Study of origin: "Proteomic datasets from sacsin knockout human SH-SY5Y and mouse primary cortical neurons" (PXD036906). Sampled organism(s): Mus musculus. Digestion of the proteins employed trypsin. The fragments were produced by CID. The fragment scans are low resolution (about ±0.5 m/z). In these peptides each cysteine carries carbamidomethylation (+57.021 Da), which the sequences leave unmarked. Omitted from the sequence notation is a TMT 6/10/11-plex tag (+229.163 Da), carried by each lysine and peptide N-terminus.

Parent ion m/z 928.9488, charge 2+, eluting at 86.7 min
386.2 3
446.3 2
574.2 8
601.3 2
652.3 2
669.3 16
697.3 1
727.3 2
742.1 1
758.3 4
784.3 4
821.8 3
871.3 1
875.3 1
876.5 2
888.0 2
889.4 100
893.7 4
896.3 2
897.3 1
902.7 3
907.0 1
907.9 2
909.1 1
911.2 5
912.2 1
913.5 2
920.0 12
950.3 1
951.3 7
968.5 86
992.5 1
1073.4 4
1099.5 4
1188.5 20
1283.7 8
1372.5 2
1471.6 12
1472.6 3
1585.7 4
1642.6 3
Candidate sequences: {"TDQPSMPSDPSVNGPV": 0.99}
Formula: C75[13C]4H126N19[15N]O29S; Precursor mass error: +0.3 ppm; Cleavages seen: 8 of 15; Protein: Serine/threonine-protein phosphatase 6 regulatory subunit 3 (Ppp6r3, Q922D4); Residues: 829-844; Precursor neutral mass: 1855.883 Da
Peaks accounted for: y4 (386.2), b3 (574.2), y7 (669.3), b5 (758.3), y8 (784.3), b6 (889.4), parent-H2O^2 (920.0), y10-NH3 (951.3), y10 (968.5), b8 (1073.4), y11 (1099.5), b9 (1188.5), y13 (1283.7), b12 (1471.6), b12 M+1 (1472.6), b13 (1585.7), b14 (1642.6)